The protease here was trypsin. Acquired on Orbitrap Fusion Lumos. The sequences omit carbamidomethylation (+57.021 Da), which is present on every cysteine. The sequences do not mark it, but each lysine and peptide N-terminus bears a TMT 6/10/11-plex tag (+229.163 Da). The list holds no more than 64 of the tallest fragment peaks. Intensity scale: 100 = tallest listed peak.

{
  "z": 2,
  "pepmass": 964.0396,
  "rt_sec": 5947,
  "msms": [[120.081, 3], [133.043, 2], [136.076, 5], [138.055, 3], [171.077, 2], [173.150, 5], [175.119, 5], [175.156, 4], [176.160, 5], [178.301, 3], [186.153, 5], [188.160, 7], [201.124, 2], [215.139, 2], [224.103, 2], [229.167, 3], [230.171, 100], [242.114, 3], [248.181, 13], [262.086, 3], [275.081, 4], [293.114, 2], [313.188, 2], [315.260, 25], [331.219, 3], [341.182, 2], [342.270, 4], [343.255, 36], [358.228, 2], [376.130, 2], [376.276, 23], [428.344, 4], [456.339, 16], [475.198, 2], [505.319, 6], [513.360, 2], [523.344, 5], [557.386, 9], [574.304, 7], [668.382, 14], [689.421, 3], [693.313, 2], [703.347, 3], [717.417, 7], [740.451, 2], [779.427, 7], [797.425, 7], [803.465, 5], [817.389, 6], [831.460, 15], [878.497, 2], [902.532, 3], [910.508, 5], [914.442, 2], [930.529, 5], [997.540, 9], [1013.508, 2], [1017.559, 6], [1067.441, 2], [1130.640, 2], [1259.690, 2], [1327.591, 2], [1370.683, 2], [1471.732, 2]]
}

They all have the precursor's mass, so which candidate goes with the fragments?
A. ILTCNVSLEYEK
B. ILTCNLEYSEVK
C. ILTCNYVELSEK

Choice A (ILTCNVSLEYEK). Matching b and y ions: 17 for A, 8 for B and 9 for C.

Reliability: 0.99
Fragment annotation:
| m/z | ion |
|---|---|
| 230.17 | intact tag |
| 343.26 | b1 |
| 315.26 | a1 |
| 376.28 | y1 |
| 456.34 | b2 |
| 831.46 | b5 |
| 668.38 | y3 |
| 997.54 | y6 |
| 557.39 | b3 |
| 717.42 | b4 |
| 797.43 | y4 |
| 505.32 | y2 |
| 1017.56 | b7 |
| 136.08 | immonium Y |
| 910.51 | y5 |
| 930.53 | b6 |
| 803.47 | a5 |
| 275.08 | CN internal |
| 428.34 | a2 |
| 689.42 | a4 |
| 902.53 | a6 |
| 262.09 | TC internal |
| 376.13 | TCN internal |
| 1471.73 | y10 |
| 1130.64 | b8 |
| 201.12 | SL internal |
| 1370.68 | y9 |
| 1259.69 | b9 |
| 133.04 | immonium C(cam) |
| 475.20 | TCNV internal |
| 215.14 | LT internal |
| 293.11 | EY internal |